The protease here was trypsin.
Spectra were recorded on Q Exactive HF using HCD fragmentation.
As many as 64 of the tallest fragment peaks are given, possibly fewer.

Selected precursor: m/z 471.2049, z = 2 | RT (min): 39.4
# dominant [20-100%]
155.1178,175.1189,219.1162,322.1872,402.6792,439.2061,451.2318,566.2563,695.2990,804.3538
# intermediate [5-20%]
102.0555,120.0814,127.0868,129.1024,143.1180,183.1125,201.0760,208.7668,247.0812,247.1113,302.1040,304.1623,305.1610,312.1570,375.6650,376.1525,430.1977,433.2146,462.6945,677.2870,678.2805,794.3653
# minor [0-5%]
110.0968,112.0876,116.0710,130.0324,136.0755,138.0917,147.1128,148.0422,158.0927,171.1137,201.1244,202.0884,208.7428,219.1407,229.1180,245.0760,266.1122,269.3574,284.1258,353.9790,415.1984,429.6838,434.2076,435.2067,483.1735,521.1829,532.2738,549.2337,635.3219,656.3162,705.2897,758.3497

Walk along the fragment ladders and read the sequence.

Precursor record: m/z 471.2049 | charge 2+ | neutral mass 940.395 Da.

y fragments, read from the C-terminus, starting with one water and one proton (19.018):
y1 175.1189: +156.1011 = R
y2 322.1872: +147.0683 = F
y3 451.2318: +129.0446 = E
y4 566.2563: +115.0245 = D
y5 695.2990: +129.0427 = E
y6 794.3653: +99.0663 = V
MH+ - last y ion: 147.04 = M(+15.99)

Stepping through the b ions from the N-terminus, beginning from a proton (1.007):
b2 247.1113: +246.1040 = perhaps M(+15.99) + V (order unknown)
b3 376.1525: +129.0412 = E

This spectrum was matched to M(ox)VEDEFR, which has a computed mass of 940.396 Da.

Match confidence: 0.99
Peaks accounted for: {"102.0555": "imm(E)", "112.0876": "imm(R-NH3)", "120.0814": "imm(F)", "158.0927": "y1-NH3", "175.1189": "y1", "183.1125": "b2-CH4SO", "201.1244": "internal VE-CO", "219.1162": "a2", "229.1180": "internal VE", "245.0760": "internal ED", "247.1113": "b2", "305.1610": "y2-NH3", "312.1570": "b3-CH4SO", "322.1872": "y2", "376.1525": "b3", "433.2146": "y3-H2O", "434.2076": "y3-NH3", "439.2061": "p-CH4SO^2+", "451.2318": "y3", "462.6945": "p-NH3^2+", "549.2337": "y4-NH3", "566.2563": "y4", "677.2870": "y5-H2O", "695.2990": "y5", "794.3653": "y6"}